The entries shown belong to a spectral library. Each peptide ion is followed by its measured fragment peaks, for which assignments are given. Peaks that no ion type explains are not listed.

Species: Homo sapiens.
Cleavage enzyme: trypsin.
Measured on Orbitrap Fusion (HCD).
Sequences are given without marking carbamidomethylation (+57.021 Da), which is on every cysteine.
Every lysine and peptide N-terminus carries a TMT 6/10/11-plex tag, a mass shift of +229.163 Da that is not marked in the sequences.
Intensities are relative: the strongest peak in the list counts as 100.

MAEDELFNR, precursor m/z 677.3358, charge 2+
(120.080 41) Imm-F
(158.092 7) y1-NH3+
(175.118 25) y1+
(230.169 100) intact tag
(272.136 7) y2-NH3+
(333.215 5) a1+
(361.211 7) b1+
(432.246 6) b2+
(549.310 9) y4+
(561.288 7) b3+
(777.364 5) a5+
(793.388 6) y6+
(805.357 27) b5+
(918.440 12) b6+
(993.464 8) y8+
Estimated probability: 99%